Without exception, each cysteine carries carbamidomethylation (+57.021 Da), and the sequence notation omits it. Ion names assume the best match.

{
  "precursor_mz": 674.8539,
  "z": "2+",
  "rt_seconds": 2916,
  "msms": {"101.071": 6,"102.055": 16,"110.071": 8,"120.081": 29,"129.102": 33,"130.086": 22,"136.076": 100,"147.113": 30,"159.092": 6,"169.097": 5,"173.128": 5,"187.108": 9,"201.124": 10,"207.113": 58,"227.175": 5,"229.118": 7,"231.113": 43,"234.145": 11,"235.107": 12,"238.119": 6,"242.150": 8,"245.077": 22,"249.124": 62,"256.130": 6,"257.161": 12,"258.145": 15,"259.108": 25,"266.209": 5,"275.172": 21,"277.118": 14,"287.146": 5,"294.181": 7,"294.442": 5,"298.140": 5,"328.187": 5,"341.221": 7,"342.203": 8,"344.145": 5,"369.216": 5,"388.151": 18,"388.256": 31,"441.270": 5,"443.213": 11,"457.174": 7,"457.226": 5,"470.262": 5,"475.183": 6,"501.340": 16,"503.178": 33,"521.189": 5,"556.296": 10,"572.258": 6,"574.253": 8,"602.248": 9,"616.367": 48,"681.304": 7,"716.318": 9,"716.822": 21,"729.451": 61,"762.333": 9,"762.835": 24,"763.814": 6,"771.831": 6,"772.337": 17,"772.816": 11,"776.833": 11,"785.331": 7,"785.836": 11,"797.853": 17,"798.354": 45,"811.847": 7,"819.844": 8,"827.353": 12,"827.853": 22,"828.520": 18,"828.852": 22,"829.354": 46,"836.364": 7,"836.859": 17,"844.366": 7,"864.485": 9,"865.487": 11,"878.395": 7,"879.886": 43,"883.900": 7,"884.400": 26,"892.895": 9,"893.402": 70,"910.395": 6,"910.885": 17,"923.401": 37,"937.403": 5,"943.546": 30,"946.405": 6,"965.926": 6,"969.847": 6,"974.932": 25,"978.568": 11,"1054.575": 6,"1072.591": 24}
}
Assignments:
147.11  y1
275.17  y2
388.26  y3
501.34  y4
616.37  y5
729.45  y6
828.52  y7
943.55  y8
1072.59  y9
277.12  b2
521.19  b4
129.10  y1-H2O
130.09  y1-NH3
257.16  y2-H2O
258.15  y2-NH3
1054.58  y9-H2O
259.11  b2-H2O
388.15  b3-H2O
503.18  b4-H2O
602.25  b5-H2O
102.06  a1
249.12  a2
328.19  internal DVI
342.20  internal IDI
344.15  internal EDV
441.27  internal VIDI
443.21  internal DVID
470.26  internal DIIQ
101.07  Imm-Q
120.08  Imm-F
Possible identities:
#1 EFEDVIDIIQK (0.99)
Modifications: none; Calculated mass: 1347.6922 Da; Precursor mass error: +0.8 ppm; Intensity explained: 37%; Cleavages seen: 9 of 10; Protein match: Threonine--tRNA ligase (thrS, A0A0S3UHV0); Protein positions: 401-411; Taxon: Prevotella intermedia; Measured neutral mass: 1347.693 Da; Order not fixed by the main ion series: E1-F2

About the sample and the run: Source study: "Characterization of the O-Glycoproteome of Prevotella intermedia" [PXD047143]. Organism(s): Prevotella intermedia ATCC 25611 = DSM 20706. The sample: strain: ATCC 25611. The sample was digested using trypsin. The instrument was Orbitrap Fusion Lumos.